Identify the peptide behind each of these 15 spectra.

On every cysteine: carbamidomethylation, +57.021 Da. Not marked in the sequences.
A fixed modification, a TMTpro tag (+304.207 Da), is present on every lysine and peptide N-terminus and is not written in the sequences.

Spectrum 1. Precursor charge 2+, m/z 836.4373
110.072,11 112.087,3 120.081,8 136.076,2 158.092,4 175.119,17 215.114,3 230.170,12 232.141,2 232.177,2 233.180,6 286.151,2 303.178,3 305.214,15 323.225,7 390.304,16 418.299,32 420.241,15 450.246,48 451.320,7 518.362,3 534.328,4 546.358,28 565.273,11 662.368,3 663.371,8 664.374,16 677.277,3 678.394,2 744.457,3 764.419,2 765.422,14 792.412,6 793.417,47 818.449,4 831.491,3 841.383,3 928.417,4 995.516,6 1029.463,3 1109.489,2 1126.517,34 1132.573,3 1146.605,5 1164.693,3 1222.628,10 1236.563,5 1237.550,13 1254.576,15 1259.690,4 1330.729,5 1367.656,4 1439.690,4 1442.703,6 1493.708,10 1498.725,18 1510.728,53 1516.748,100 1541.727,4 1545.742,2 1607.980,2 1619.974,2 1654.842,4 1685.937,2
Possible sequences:
- IQPTSFEDFAGR [secure, 99%]
Theoretical neutral mass: 1670.8589 Da; Protein: Inositol hexakisphosphate and diphosphoinositol-pentakisphosphate kinase (PPIP5K2, A0A9F5ITE4); Organism: Python bivittatus; Stretches of unproven order: F6-E7
Explained peaks:
mz,ion
175.12,y1
232.14,y2
303.18,y3
450.25,y4
565.27,y5
841.38,y7
928.42,y8
1029.46,y9
1126.52,y10
1254.58,y11
418.30,b1
546.36,b2
744.46,b4
831.49,b5
1222.63,b8
158.09,y1-NH3
215.11,y2-NH3
286.15,y3-NH3
1109.49,y10-NH3
1236.56,y11-H2O
1237.55,y11-NH3
390.30,a1
518.36,a2
677.28,int(PTSFED)
112.09,imm(R-NH3)
120.08,imm(F)
305.21,intact tag

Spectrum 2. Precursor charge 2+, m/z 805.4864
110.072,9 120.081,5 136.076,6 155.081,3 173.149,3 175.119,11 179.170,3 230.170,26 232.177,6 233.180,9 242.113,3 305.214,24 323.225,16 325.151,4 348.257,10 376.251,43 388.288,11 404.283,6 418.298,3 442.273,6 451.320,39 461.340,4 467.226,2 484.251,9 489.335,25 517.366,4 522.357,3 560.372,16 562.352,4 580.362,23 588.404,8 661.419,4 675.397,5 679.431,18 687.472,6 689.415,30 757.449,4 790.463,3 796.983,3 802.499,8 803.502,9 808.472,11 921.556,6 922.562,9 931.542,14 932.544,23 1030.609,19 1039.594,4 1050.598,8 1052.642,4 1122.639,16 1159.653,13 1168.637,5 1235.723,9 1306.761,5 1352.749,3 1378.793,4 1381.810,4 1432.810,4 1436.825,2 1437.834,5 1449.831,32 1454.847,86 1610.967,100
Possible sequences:
- AIAELEVEK [secure, 99%]
Theoretical neutral mass: 1608.9584 Da; Protein: Plectin isoform X1 (LOC103048428, A0A9F3QTW4); Organism: Python bivittatus; Stretches of unproven order: none
Explained peaks:
mz,ion
451.32,y1
580.36,y2
679.43,y3
808.47,y4
921.56,y5
1050.60,y6
376.25,b1
489.34,b2
560.37,b3
689.42,b4
802.50,b5
931.54,b6
1030.61,b7
1159.65,b8
562.35,y2-H2O
661.42,y3-H2O
790.46,y4-H2O
348.26,a1
461.34,a2
305.21,intact tag

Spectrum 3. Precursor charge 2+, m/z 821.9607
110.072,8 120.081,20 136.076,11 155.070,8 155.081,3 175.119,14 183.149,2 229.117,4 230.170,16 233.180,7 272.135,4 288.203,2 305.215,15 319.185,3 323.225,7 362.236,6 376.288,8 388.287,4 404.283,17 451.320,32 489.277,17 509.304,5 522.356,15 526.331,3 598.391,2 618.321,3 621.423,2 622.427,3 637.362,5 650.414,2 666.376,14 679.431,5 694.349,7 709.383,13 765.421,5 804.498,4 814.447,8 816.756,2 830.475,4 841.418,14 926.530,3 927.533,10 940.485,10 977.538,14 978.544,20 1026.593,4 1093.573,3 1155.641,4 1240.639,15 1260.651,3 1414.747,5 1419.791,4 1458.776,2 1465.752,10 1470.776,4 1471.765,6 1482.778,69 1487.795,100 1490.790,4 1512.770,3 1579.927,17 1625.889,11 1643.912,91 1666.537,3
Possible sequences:
- VFDFLVESINR [secure, 99%]
Theoretical neutral mass: 1641.9051 Da; Protein: Unconventional myosin-If-like (LOC112543370, A0A9F5N0R9); Organism: Python bivittatus; Stretches of unproven order: F2-D3, S8-N10
Explained peaks:
mz,ion
175.12,y1
489.28,y4
618.32,y5
830.48,y7
977.54,y8
404.28,b1
666.38,b3
926.53,b5
272.14,y2-NH3
376.29,a1
120.08,imm(F)
305.22,intact tag

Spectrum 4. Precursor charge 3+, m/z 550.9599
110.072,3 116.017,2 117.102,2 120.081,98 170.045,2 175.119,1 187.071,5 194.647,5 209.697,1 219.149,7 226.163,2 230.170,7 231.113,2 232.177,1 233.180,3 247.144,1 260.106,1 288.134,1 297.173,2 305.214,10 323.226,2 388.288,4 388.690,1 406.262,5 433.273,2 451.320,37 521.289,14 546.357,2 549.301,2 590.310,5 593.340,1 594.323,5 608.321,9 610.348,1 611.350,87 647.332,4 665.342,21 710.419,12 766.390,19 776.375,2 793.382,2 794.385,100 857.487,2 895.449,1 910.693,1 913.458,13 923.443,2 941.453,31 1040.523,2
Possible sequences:
- TDSGEFVCK [secure, 99%]
Theoretical neutral mass: 1649.8580 Da; Protein: Titin (TTN, A0A9F5I8Y1); Organism: Python bivittatus; Stretches of unproven order: none
Explained peaks:
mz,ion
451.32,y1
226.16,y1²⁺
611.35,y2
710.42,y3
857.49,y4
406.26,b1
521.29,b2
608.32,b3
665.34,b4
794.39,b5
941.45,b6
1040.52,b7
593.34,y2-H2O
594.32,y2-NH3
590.31,b3-H2O
647.33,b4-H2O
776.38,b5-H2O
923.44,b6-H2O
766.39,a5
913.46,a6
187.07,int(GE)
219.15,int(FV-CO)
247.14,int(FV)
260.11,int(VC)
120.08,imm(F)
305.21,intact tag

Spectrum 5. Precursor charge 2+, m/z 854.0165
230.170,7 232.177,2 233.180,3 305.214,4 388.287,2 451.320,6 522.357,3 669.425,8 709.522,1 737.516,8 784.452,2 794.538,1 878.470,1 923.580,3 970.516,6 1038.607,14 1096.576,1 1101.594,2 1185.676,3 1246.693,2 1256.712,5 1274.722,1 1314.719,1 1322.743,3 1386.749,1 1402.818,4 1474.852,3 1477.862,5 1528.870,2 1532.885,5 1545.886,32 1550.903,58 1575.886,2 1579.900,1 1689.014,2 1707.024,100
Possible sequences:
- KGEDFAK [secure, 99%]
Theoretical neutral mass: 1706.0185 Da; Protein: Malate dehydrogenase (MDH2, A0A9F2WB68); Organism: Python bivittatus; Stretches of unproven order: none
Explained peaks:
mz,ion
451.32,y1
522.36,y2
669.43,y3
784.45,y4
970.52,y6
737.52,b1
794.54,b2
923.58,b3
1038.61,b4
1185.68,b5
1256.71,b6
709.52,a1
1707.02,parent
305.21,intact tag

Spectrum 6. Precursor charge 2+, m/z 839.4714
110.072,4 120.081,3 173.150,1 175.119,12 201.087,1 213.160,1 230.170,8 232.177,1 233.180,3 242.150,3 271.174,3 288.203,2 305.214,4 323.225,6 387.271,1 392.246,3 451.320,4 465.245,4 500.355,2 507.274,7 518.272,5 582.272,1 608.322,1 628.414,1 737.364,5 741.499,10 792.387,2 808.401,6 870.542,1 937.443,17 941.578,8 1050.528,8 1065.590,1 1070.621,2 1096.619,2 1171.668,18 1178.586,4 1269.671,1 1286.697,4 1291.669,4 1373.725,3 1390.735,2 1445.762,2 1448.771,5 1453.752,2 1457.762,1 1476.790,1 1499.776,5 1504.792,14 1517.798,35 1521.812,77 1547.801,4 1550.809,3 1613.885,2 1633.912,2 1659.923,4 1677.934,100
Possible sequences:
- SDTEAELQLVIR [secure, 99%]
Theoretical neutral mass: 1676.9270 Da; Protein: formate--tetrahydrofolate ligase (LOC103051435, A0A9F2R4K0); Organism: Python bivittatus; Stretches of unproven order: none
Explained peaks:
mz,ion
175.12,y1
288.20,y2
387.27,y3
500.36,y4
628.41,y5
741.50,y6
870.54,y7
941.58,y8
1070.62,y9
1171.67,y10
1286.70,y11
392.25,b1
507.27,b2
608.32,b3
737.36,b4
808.40,b5
937.44,b6
1050.53,b7
1178.59,b8
1291.67,b9
1390.74,b10
271.17,y2-NH3
1269.67,y11-NH3
1677.93,parent
305.21,intact tag

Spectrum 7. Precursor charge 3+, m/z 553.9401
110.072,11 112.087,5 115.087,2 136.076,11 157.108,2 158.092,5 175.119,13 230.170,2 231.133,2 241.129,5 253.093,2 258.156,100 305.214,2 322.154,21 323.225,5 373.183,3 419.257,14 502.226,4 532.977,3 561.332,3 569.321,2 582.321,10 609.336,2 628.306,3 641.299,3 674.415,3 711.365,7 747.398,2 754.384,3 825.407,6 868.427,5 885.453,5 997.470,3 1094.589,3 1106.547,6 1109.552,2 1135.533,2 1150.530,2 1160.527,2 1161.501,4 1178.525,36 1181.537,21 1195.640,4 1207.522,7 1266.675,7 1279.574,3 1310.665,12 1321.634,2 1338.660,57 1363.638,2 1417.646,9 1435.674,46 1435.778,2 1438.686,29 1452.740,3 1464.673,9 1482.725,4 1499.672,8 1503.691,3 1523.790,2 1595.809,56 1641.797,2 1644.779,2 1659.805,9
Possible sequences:
- NYENLREDM[+15.9949]R [secure, 99%]
Theoretical neutral mass: 1658.8007 Da; Protein: Laminin subunit gamma-1 (LAMC1, A0A9F2N4C2); Organism: Python bivittatus; Stretches of unproven order: L5-R6, E7-D8
Explained peaks:
mz,ion
175.12,y1
322.15,y2
419.26,b1
582.32,b2
711.37,b3
825.41,b4
1094.59,b6
1338.66,b8
157.11,y1-H2O
158.09,y1-NH3
258.16,y2-CH4SO
373.18,y3-CH4SO
502.23,y4-CH4SO
885.45,y7-CH4SO
1321.63,b8-NH3
1310.67,a8
1659.81,parent
112.09,imm(R-NH3)
136.08,imm(Y)
305.21,intact tag

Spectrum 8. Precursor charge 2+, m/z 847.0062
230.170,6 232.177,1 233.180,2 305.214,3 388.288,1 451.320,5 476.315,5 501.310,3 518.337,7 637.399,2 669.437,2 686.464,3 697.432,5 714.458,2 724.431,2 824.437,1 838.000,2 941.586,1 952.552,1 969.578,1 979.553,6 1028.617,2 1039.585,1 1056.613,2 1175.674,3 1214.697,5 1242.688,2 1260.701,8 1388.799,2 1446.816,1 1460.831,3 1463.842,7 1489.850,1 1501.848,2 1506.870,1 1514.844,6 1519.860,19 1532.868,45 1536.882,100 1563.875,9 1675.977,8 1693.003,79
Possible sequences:
- GRPVPSASWK [probable, 90%]
Theoretical neutral mass: 1691.9968 Da; Protein: Titin (TTN, A0A9F5I8Y1); Organism: Python bivittatus; Stretches of unproven order: G1-R2, P3-V4, P5-A7
Explained peaks:
mz,ion
451.32,y1
637.40,y2
724.43,y3
979.55,y6
1175.67,y8
518.34,b2
714.46,b4
969.58,b7
1056.61,b8
1242.69,b9
501.31,b2-NH3
697.43,b4-NH3
952.55,b7-NH3
1039.59,b8-NH3
686.46,a4
941.59,a7
1028.62,a8
1214.70,a9
838.00,parent-H2O²⁺
1693.00,parent
305.21,intact tag

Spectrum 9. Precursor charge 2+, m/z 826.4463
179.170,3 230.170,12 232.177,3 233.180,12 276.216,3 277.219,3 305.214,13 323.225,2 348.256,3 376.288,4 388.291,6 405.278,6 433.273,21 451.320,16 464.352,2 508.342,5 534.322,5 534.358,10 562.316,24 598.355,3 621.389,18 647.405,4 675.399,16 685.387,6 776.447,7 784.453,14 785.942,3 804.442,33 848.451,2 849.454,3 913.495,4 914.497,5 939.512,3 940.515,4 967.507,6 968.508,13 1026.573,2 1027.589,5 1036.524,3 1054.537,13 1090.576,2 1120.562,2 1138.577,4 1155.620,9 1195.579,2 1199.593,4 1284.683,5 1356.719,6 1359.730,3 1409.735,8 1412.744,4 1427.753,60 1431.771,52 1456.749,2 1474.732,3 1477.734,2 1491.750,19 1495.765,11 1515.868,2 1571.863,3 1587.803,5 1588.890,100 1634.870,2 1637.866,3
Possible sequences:
- QELEYSM[+15.9949]K [secure, 99%]
Theoretical neutral mass: 1650.8784 Da; Protein: UTP--glucose-1-phosphate uridylyltransferase (UGP2, A0A9F5J0M0); Organism: Python bivittatus; Stretches of unproven order: none
Explained peaks:
mz,ion
451.32,y1
598.36,y2
685.39,y3
848.45,y4
1090.58,y6
433.27,b1
562.32,b2
675.40,b3
804.44,b4
967.51,b5
1054.54,b6
534.36,y2-CH4SO
621.39,y3-CH4SO
784.45,y4-CH4SO
913.50,y5-CH4SO
1026.57,y6-CH4SO
1155.62,y7-CH4SO
1036.52,b6-H2O
405.28,a1
534.32,a2
647.41,a3
776.45,a4
939.51,a5
305.21,intact tag

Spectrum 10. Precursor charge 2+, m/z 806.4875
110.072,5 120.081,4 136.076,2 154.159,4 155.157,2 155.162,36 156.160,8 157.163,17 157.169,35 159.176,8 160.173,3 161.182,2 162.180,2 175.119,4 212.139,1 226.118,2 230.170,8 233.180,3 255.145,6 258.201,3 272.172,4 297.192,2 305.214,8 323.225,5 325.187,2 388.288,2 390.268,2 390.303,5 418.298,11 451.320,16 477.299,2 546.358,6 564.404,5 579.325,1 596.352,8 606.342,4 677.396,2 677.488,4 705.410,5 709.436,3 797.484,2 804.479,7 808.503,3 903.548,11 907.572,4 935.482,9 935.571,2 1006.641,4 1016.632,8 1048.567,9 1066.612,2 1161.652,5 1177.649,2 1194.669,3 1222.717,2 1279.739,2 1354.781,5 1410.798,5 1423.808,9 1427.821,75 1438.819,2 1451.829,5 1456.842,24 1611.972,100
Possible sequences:
- IQMEELIK [probable, 90%]
Theoretical neutral mass: 1610.9563 Da; Protein: Plectin isoform X1 (LOC103048428, A0A9F3QTW4); Organism: Python bivittatus; Stretches of unproven order: none
Explained peaks:
mz,ion
451.32,y1
564.40,y2
677.49,y3
935.57,y5
1066.61,y6
1194.67,y7
418.30,b1
546.36,b2
677.40,b3
935.48,b5
1048.57,b6
1161.65,b7
1177.65,y7-NH3
390.30,a1
797.48,parent-H2O²⁺
1611.97,parent
305.21,intact tag

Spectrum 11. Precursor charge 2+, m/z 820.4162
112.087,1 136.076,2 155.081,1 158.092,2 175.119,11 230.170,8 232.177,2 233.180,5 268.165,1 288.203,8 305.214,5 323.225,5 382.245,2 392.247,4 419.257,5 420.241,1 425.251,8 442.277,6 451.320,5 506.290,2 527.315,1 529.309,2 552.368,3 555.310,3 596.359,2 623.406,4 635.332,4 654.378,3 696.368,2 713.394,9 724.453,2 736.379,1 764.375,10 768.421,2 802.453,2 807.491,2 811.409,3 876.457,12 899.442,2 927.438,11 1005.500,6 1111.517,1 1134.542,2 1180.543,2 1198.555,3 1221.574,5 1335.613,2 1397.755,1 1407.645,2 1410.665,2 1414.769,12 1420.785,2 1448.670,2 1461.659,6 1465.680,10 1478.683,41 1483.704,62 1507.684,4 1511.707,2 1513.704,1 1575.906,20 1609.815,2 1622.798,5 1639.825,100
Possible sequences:
- NSEEYPSSPGLR [secure, 99%]
Theoretical neutral mass: 1638.8174 Da; Protein: Vinexin (SORBS3, A0A9F2QC41); Organism: Python bivittatus; Stretches of unproven order: P6-S7, P9-G10
Explained peaks:
mz,ion
175.12,y1
288.20,y2
442.28,y4
529.31,y5
713.39,y7
876.46,y8
1005.50,y9
1134.54,y10
1221.57,y11
419.26,b1
506.29,b2
635.33,b3
764.38,b4
927.44,b5
1111.52,b7
1198.56,b8
158.09,y1-NH3
425.25,y4-NH3
696.37,y7-NH3
1180.54,b8-H2O
1335.61,b10-NH3
736.38,a4
899.44,a5
811.41,parent-H2O²⁺
1639.83,parent
268.17,int(PGL)
112.09,imm(R-NH3)
136.08,imm(Y)
305.21,intact tag

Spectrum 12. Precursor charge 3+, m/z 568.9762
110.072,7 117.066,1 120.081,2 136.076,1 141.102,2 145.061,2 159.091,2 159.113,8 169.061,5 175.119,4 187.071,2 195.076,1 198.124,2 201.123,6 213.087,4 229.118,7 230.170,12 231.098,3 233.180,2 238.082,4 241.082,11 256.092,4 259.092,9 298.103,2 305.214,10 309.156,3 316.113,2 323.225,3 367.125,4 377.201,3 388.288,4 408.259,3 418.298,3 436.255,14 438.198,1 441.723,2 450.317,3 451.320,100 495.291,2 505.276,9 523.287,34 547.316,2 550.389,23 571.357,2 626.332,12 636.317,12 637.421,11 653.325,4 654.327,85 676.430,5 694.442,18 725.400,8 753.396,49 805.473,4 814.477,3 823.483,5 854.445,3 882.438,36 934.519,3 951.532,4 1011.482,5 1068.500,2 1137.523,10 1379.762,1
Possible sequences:
- MSMVEEGSVK [secure, 99%]
Theoretical neutral mass: 1703.9083 Da; Protein: Alpha-1,4 glucan phosphorylase (PYGM, A0A9F5J0H7); Organism: Python bivittatus; Stretches of unproven order: none
Explained peaks:
mz,ion
451.32,y1
550.39,y2
637.42,y3
694.44,y4
823.48,y5
436.26,b1
523.29,b2
654.33,b3
753.40,b4
882.44,b5
1011.48,b6
1068.50,b7
676.43,y4-H2O
805.47,y5-H2O
934.52,y6-H2O
505.28,b2-H2O
636.32,b3-H2O
1137.52,b8-H2O
408.26,a1
495.29,a2
626.33,a3
725.40,a4
854.45,a5
117.07,int(GS-CO)
145.06,int(GS)
169.06,int(EG-H2O)
187.07,int(EG)
201.12,int(VE-CO)
229.12,int(VE)
231.10,int(EE-CO)
241.08,int(EE-H2O)
259.09,int(EE)
298.10,int(EEG-H2O)
316.11,int(EEG)
305.21,intact tag

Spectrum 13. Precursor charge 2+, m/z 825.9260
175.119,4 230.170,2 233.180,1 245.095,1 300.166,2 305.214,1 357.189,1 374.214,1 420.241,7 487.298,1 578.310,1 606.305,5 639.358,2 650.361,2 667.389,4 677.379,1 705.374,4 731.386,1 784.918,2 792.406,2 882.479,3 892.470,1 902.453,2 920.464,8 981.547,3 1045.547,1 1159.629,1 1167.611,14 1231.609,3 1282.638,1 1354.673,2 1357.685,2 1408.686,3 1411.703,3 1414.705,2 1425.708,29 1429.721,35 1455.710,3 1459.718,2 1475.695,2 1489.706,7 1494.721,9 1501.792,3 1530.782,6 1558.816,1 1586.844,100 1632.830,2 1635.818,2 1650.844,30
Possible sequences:
- DGEVSQPM[+15.9949]IQAR [probable, 90%]
Theoretical neutral mass: 1649.8368 Da; Protein: Voltage-dependent L-type calcium channel subunit alpha (LOC103062045, A0A9F5II00); Organism: Python bivittatus; Stretches of unproven order: G2-E3, P7-M8, Q10-A11
Explained peaks:
mz,ion
175.12,y1
374.21,y3
487.30,y4
731.39,y6
1045.55,y9
1231.61,y11
420.24,b1
606.31,b3
705.37,b4
792.41,b5
920.46,b6
357.19,y3-NH3
667.39,y6-CH4SO
882.48,y8-CH4SO
981.55,y9-CH4SO
1167.61,y11-CH4SO
902.45,b6-H2O
1459.72,b11-NH3
578.31,a3
677.38,a4
892.47,a6
1650.84,parent
305.21,intact tag

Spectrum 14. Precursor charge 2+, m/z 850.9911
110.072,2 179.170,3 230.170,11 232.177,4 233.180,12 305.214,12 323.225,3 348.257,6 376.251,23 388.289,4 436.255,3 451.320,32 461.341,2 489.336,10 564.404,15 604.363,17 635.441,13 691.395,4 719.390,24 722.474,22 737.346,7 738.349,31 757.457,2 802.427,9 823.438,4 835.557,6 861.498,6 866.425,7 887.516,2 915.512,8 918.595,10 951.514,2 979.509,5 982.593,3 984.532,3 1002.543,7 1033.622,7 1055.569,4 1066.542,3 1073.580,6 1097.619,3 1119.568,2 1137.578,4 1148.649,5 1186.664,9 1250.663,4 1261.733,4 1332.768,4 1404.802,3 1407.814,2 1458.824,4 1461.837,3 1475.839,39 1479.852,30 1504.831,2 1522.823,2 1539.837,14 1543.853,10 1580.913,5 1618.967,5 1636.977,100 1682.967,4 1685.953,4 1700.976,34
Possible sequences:
- ALDDM[+15.9949]ISALK [secure, 99%]
Theoretical neutral mass: 1699.9676 Da; Protein: T-complex protein 1 subunit gamma (CCT3, A0A9F2R7C2); Organism: Python bivittatus; Stretches of unproven order: none
Explained peaks:
mz,ion
451.32,y1
564.40,y2
635.44,y3
722.47,y4
835.56,y5
982.59,y6
1097.62,y7
376.25,b1
489.34,b2
604.36,b3
719.39,b4
866.43,b5
979.51,b6
1066.54,b7
1137.58,b8
1250.66,b9
918.60,y6-CH4SO
1033.62,y7-CH4SO
1148.65,y8-CH4SO
1261.73,y9-CH4SO
802.43,b5-CH4SO
915.51,b6-CH4SO
1002.54,b7-CH4SO
1073.58,b8-CH4SO
1119.57,b8-H2O
1186.66,b9-CH4SO
348.26,a1
461.34,a2
691.40,a4
951.51,a6
1700.98,parent
305.21,intact tag

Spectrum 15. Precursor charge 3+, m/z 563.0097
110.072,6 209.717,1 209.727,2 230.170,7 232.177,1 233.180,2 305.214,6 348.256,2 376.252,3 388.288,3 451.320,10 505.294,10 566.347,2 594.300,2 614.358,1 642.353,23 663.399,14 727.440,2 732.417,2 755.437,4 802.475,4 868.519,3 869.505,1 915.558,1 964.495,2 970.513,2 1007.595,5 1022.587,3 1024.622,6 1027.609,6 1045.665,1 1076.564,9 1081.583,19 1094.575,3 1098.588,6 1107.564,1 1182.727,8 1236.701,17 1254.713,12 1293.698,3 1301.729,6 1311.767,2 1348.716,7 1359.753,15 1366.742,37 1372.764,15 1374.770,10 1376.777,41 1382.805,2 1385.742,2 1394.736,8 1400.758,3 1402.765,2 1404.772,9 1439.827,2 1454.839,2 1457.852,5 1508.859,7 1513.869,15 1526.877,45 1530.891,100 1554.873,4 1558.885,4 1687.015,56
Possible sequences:
- AEHILRPDK [secure, 99%]
Theoretical neutral mass: 1686.0074 Da; Protein: Titin (TTN, A0A9F5I8Y1); Organism: Python bivittatus; Stretches of unproven order: none
Explained peaks:
mz,ion
451.32,y1
566.35,y2
663.40,y3
1045.67,y6
1182.73,y7
1311.77,y8
376.25,b1
505.29,b2
642.35,b3
755.44,b4
868.52,b5
1024.62,b6
1236.70,b8
802.48,y4-NH3
915.56,y5-NH3
1007.60,b6-NH3
348.26,a1
614.36,a3
727.44,a4
1687.02,parent
110.07,imm(H)
305.21,intact tag

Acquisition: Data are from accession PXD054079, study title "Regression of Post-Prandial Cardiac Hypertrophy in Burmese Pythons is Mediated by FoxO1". The sample was taken from Python bivittatus. Enzyme: trypsin. Spectrometer: Q Exactive HF-X. Processing: isotope clusters collapsed and converted to charge 1; other peaks left as measured.